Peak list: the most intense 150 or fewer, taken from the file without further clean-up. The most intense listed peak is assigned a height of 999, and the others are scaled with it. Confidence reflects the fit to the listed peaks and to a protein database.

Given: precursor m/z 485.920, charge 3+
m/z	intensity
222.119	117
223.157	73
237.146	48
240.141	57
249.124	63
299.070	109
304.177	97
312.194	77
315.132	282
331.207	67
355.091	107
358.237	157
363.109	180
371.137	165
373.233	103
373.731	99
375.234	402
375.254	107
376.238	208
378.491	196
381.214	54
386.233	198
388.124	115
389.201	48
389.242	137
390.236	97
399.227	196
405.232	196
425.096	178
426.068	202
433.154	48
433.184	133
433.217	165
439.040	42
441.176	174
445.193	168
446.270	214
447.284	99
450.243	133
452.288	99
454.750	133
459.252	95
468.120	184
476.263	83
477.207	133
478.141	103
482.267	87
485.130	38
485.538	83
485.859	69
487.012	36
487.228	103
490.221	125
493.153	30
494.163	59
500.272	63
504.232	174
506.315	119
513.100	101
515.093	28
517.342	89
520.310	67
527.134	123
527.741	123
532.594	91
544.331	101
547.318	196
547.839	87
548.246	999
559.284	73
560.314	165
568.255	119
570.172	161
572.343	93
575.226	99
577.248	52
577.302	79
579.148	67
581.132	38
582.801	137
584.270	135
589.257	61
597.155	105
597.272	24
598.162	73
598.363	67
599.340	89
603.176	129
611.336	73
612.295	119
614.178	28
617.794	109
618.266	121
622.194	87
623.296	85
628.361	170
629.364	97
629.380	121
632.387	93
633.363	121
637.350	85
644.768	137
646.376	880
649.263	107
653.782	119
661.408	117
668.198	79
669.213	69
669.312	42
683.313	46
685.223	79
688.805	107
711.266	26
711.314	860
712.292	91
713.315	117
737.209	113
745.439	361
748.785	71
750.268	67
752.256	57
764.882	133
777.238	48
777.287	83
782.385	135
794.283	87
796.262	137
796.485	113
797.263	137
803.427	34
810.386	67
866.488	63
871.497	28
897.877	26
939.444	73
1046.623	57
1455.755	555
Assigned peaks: 389.242 [y3 +LEK] | 517.342 [y4 +K] | 646.376 [y5 +E] | 745.439 [y6 +V] | 373.233 [y6^2] | 454.750 [y7^2 +Y] | 304.177 [b2 +RF] | 433.217 [b3 +E] | 548.246 [b4 +D] | 711.314 [b5 +Y] | 810.386 [b6 +V] | 628.361 [y5-18] | 405.232 [a3] | 683.313 [a5] | 782.385 [a6] | 1455.755 [parent] | 500.272 [internal-EKLE] | 373.731 [y6^2 isotope] | 629.364 [y5-18 isotope]
Putative peptide: RFEDYVEKLEK
Confidence in the match: confident
Molecular formula: C66H102N16O21
Monoisotopic mass: 1454.7405 Da
Explained intensity: 30%
Backbone bonds with an ion: 7 of 10
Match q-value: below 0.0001
Stretches of unproven order: R1-F2, L9-K11

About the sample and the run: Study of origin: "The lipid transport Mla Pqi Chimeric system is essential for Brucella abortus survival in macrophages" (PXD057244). Sample species: Brucella abortus. Recorded for this sample: material: cell lysate; extract: Strep-tag affinity pull-down of MpcA (MagStrep XT beads). The proteins had been digested by trypsin. The data come from timsTOF Pro.